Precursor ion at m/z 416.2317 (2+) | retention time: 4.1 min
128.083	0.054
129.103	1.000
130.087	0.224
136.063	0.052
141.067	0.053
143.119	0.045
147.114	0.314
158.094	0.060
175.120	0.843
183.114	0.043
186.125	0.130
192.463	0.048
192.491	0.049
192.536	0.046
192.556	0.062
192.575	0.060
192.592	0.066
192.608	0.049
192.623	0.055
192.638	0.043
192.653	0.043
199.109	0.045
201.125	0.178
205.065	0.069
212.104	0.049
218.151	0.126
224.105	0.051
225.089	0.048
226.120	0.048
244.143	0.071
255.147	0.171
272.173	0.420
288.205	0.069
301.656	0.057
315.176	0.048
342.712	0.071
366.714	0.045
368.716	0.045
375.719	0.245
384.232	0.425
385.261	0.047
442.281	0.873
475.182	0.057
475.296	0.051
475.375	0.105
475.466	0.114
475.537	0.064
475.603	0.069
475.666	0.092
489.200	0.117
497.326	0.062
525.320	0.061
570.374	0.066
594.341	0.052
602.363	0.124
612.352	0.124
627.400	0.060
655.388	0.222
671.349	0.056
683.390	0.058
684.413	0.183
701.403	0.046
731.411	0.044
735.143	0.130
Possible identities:
1. M(ox)GGKGIPR (very high, 99%)
PTMs: oxidation on M1
Chemical formula: C34H62N12O10S
Error: +6.7 ppm
Intensity explained: 40%
Cleavages seen: 7 of 7
From protein: DnaJ homolog subfamily A member 3, mitochondrial (DNAJA3, Q96EY1)
Protein positions: 388-395
Species: Homo sapiens
Precursor neutral mass: 830.449 Da
Peaks accounted for: 175.120 [y(1)], 272.173 [y(2)], 385.261 [y(3)], 442.281 [y(4)], 570.374 [y(5)], 627.400 [y(6)], 684.413 [y(7)], 342.712 [y(7)++], 205.065 [b(2)], 224.105 [b(5)++], 158.094 [y(1)-NH3], 255.147 [y(2)-NH3], 141.067 [b(2)-CH4SO], 384.232 [precursor-CH4SO++]

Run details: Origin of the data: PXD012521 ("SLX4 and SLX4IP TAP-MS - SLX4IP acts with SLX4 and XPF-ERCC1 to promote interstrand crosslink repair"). The sample under study is from Homo sapiens. Recorded for this sample: strain: HEK293T; material: cells; treatment: untreated; extract: tandem affinity purification (streptavidin and S-protein beads). The protease here was trypsin. Data were collected with HCD fragmentation on Q Exactive.